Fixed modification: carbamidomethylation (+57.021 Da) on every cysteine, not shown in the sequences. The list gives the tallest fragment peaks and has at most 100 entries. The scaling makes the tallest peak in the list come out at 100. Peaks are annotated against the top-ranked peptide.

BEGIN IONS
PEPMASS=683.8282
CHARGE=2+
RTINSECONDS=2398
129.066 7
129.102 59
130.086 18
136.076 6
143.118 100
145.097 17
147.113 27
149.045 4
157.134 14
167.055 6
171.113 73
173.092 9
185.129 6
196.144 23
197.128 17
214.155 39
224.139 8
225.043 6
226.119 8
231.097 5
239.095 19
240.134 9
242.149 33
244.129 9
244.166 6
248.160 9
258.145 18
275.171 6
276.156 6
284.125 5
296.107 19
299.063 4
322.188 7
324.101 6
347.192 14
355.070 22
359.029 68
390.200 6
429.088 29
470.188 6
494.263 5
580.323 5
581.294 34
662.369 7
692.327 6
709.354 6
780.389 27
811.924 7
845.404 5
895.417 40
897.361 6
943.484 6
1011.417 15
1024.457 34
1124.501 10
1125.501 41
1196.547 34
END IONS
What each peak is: y1 = 147.113, y2 = 276.156, y3 = 347.192, y4 = 494.263, y5 = 581.294, y6 = 709.354, y7 = 780.389, y8 = 895.417, y9 = 1024.457, y10 = 1125.501, y11 = 1196.547, b2 = 171.113, b3 = 242.149, y1-H2O = 129.102, y1-NH3 = 130.086, y2-H2O = 258.145, y6-NH3 = 692.327, b3-H2O = 224.139, a2 = 143.118, a3 = 214.155, int(AT-CO) = 145.097, int(AT) = 173.092, int(TE) = 231.097
Likeliest peptide: AVATEDAQSFAEK
Match confidence: very strong
Calculated mass: 1365.6412 Da
Precursor error: +0.5 ppm
Bond coverage: 11 of 12
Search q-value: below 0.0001
From protein: Ras-related protein RABA2a (LOC101263852, A0A3Q7EQ24)
Protein positions: 134-146
Protein's organism: Solanum lycopersicum

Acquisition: The biological material was derived from Solanum lycopersicum. Sample details: strain: Micro-Tom; material: stamens from 10 mm floral buds. Enzyme: trypsin. Spectra from Q Exactive.